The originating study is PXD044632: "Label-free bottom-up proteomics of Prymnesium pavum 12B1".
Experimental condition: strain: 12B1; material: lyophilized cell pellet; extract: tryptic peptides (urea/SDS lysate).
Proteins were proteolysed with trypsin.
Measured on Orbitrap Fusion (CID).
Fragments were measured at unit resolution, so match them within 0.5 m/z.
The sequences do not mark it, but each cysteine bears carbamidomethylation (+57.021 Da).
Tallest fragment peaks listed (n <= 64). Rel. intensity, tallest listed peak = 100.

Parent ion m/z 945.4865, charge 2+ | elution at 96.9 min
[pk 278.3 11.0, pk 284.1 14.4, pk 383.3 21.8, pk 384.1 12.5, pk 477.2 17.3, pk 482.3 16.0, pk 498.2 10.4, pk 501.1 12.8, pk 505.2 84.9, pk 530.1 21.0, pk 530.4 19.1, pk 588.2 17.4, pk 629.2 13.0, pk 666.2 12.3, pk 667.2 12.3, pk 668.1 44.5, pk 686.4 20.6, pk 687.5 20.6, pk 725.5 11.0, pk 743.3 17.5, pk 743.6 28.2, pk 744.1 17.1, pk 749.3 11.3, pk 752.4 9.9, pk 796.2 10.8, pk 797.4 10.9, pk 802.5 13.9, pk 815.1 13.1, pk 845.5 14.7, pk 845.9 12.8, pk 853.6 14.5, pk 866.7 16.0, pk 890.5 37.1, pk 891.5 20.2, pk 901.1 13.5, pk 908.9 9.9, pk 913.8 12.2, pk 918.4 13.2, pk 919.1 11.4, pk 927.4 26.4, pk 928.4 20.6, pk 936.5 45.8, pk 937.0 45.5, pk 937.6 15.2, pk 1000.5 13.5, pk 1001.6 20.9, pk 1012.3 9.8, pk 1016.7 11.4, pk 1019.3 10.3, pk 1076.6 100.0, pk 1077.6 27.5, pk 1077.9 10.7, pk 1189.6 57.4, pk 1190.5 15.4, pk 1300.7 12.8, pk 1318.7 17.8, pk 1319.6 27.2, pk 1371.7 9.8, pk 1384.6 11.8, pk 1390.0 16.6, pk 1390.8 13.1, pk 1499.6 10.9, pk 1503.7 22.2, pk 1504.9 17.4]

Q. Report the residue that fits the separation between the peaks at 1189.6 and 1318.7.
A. Peak-to-peak difference 129.1; matches glutamate (E), residue mass 129.0.

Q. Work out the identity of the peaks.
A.
284.1	y(2)
383.3	y(3)
530.4	y(4)
686.4	y(6)
890.5	y(8)
1076.6	y(10)
1189.6	y(11)
1318.7	y(12)
1503.7	y(14)
752.4	y(14)(2+)
845.5	y(16)(2+)
1000.5	b(10)
725.5	y(7)-H2O
1300.7	y(12)-H2O
1371.7	y(13)-H2O
797.4	b(8)-NH3
936.5	prec-H2O(2+)
891.5	y(8) isotope
1077.6	y(10) isotope
1190.5	y(11) isotope
1504.9	y(14) isotope

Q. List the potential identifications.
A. VTSVNAELGEFGGVFVHK
How sure: 99%

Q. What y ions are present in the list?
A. y2, y3, y4, y6, y8, y10, y11, y12, y14 and y16.

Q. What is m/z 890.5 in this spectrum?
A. The peak at m/z 890.5 is the ion y(8), which here means the last 8 residues (FGGVFVHK), charge 1+.

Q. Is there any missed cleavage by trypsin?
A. No missed sites.

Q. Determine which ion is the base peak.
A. The peak at m/z 1076.6 comes from y(10), that is, the last 10 residues (GEFGGVFVHK), charge 1+.